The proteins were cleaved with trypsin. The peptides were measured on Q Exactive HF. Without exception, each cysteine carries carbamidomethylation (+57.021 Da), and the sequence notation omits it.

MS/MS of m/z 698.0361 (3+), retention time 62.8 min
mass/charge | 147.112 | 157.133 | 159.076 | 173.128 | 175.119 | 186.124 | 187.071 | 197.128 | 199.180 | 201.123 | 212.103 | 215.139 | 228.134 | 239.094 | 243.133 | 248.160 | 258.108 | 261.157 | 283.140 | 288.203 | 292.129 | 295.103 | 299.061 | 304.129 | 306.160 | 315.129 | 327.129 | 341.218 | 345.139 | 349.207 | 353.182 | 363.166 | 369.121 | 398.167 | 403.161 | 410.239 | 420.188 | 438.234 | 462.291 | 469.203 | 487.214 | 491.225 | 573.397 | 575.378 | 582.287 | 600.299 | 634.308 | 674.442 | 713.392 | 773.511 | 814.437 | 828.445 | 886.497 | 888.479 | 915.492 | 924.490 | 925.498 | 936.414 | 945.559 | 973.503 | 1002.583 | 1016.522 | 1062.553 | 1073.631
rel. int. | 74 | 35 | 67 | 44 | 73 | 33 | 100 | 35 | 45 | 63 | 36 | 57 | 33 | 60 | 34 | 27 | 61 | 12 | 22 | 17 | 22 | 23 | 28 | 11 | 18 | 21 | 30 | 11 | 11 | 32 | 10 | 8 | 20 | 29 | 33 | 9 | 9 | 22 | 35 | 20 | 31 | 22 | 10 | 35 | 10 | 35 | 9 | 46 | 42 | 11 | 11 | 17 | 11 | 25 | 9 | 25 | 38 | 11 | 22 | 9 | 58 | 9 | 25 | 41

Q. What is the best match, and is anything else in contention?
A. DAASAAIYGAEAGNGVVLITTK (99%)

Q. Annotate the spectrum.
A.
187.071 → b2
147.112 → y1
159.076 → a2
258.108 → b3
674.442 → y6
575.378 → y5
600.299 → b7
462.291 → y4
349.207 → y3
487.214 → b6
327.129 → b4-H2O
398.167 → b5-H2O
248.160 → y2
292.129 → int(YGA)
469.203 → b6-H2O
773.511 → y7
345.139 → b4
582.287 → b7-H2O

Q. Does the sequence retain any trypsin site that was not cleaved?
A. Missed sites: 0.